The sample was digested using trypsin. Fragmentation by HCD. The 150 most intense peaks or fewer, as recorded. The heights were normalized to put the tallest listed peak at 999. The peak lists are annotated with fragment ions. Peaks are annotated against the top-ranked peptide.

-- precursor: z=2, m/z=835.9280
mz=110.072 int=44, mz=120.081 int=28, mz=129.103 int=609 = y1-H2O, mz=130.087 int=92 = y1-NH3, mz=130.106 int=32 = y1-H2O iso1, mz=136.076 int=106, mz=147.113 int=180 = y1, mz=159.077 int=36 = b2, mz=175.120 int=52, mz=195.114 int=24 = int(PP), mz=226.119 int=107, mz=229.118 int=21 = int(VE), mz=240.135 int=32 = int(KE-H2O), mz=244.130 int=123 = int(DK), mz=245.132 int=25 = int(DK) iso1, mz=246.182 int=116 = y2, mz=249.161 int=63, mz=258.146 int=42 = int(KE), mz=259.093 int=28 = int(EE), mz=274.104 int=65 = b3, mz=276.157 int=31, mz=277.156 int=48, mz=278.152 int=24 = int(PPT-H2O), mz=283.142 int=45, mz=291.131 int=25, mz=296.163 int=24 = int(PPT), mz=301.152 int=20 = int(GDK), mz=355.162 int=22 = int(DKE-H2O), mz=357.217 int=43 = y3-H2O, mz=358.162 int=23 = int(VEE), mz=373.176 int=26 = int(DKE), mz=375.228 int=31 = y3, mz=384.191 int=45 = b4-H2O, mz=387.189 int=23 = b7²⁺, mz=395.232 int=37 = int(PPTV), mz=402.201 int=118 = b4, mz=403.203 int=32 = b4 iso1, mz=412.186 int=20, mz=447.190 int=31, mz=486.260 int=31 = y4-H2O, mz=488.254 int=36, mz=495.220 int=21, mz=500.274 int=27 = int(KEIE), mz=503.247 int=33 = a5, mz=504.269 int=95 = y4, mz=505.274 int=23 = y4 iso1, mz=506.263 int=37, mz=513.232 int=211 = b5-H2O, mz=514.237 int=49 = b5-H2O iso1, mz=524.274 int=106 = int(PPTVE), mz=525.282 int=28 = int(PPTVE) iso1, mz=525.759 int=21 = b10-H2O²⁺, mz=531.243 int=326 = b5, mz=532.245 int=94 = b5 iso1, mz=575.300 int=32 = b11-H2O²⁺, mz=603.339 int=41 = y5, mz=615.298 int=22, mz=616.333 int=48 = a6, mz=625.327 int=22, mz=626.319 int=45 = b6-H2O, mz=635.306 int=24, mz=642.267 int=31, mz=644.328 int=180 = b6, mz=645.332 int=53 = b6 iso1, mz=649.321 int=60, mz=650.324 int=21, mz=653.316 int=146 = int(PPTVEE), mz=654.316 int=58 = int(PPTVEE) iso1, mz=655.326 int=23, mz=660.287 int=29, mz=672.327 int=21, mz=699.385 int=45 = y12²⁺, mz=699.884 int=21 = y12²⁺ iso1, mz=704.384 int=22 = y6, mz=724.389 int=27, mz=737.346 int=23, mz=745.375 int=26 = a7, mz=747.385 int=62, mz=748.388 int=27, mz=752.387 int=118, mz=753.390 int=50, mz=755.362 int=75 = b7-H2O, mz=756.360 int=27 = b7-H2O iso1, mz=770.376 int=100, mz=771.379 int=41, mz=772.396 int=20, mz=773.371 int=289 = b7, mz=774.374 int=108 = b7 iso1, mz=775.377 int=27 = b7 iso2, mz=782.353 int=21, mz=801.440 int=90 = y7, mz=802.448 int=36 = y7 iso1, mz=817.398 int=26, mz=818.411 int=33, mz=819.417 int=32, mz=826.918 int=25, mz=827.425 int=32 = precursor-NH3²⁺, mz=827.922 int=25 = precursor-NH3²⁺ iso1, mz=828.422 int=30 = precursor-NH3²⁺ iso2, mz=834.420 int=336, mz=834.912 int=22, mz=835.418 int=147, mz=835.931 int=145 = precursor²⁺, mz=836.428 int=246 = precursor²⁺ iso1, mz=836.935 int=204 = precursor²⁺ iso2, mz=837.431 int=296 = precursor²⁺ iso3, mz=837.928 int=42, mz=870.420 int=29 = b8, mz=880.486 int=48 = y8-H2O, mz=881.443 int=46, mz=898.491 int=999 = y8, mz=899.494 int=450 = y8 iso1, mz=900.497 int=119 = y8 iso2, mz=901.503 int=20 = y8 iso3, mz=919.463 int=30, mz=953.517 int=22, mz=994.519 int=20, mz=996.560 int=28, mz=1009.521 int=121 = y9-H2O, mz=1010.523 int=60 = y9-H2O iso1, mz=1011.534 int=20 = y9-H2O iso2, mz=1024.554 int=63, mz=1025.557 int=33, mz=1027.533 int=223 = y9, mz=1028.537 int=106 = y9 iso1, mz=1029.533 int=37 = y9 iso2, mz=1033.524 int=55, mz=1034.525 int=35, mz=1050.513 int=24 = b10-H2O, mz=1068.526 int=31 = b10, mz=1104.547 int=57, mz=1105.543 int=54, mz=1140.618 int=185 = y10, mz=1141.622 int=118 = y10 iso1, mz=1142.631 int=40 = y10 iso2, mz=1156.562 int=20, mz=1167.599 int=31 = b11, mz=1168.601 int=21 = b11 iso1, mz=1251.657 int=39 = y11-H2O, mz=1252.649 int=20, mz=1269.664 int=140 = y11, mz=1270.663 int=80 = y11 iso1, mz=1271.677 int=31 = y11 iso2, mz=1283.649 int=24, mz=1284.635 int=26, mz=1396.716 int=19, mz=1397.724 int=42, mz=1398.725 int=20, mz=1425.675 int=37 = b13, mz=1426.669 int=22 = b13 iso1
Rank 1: TGDKEIEPPTVEEVK
Confidence: near certain
Lower-ranked matches: none
PTMs: none
Formula: C72H119N17O28
Precursor mass error: +0.2 ppm
Precursor neutral mass: 1669.841 Da
Order not shown by the fragments: T1-G2